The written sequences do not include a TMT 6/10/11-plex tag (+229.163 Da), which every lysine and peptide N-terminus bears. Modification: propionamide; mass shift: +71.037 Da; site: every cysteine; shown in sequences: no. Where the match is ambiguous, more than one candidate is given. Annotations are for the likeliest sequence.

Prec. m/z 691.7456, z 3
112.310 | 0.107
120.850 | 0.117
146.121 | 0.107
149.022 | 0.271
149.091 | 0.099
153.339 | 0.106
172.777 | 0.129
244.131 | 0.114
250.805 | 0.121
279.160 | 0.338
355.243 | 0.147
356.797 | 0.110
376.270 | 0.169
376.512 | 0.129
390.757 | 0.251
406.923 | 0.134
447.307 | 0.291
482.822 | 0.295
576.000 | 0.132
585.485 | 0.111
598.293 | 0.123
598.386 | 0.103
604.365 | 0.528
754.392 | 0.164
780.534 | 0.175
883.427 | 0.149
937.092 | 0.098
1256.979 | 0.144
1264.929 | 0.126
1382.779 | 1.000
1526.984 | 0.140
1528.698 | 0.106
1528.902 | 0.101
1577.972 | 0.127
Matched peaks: 376.270 -> y1 +K, 754.392 -> y4 +CGM(+15.99), 883.427 -> y5 +E
Peptide: APVLVALALIECGM(+15.99)K (tentative, 60%)
Precursor neutral mass: 2072.215 Da

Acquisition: Sample from Mus musculus. Sample details: material: brain myelin; mixed conditions: wild type and FA2H knockout at 6, 13 and 17 months. The peptides result from digestion with trypsin. What were the spectra measured on? LTQ Orbitrap Velos. Processing: isotope clusters collapsed and converted to charge 1; other peaks left as measured.